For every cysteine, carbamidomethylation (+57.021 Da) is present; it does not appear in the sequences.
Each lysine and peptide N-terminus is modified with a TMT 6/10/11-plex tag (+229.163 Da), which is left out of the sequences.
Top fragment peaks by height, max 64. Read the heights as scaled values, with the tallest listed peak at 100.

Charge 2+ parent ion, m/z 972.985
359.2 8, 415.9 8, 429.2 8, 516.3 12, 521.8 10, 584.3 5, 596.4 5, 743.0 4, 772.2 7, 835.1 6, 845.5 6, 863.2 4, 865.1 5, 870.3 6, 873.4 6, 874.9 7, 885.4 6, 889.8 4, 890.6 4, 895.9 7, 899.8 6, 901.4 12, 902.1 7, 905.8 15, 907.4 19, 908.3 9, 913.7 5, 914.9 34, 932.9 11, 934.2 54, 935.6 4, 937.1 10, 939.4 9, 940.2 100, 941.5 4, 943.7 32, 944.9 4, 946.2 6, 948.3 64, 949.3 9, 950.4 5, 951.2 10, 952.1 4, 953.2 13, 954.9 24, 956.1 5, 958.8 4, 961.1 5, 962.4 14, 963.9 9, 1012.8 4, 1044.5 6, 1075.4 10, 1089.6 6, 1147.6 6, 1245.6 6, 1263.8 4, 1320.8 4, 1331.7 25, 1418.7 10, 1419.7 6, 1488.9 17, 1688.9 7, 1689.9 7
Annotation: [(359.2, "y3 +PSR"), (870.3, "y8"), (429.2, "b2 +AQ"), (516.3, "b3 +S"), (863.2, "b6 +PSY"), (962.4, "b7 +V"), (1075.4, "b8 +I"), (1263.8, "b10 +ST"), (1320.8, "b11 +G"), (584.3, "y6-H3PO4"), (772.2, "y8-H3PO4"), (885.4, "y9-H3PO4"), (1147.6, "y11-H3PO4"), (1331.7, "y13-H3PO4"), (1418.7, "y14-H3PO4"), (596.4, "b4-NH3"), (845.5, "b6-H2O"), (1488.9, "b13-H3PO4"), (963.9, "precursor-H2O 2+")]
Top hit: AQSPSYVISTGVS(ph)PSR
Certainty: 98%
Modified residues: phosphorylation on S13; Molecular formula: C78[13C]4H135N21[15N]O30P; Intensity explained: 22%; Backbone bonds with an ion: 8 of 15; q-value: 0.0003; Protein match: Plakophilin-4 (PKP4, Q99569); Protein positions: 219-234; Measured neutral mass: 1943.955 Da

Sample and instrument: This one is from Homo sapiens. Sample details: strain: HEK293T; material: cells; extract: phosphopeptide enrichment (Fe-NTA); fraction: 5. enzyme=trypsin. Data were collected with CID fragmentation on Orbitrap Fusion Lumos. Fragment tolerance: 0.5 m/z.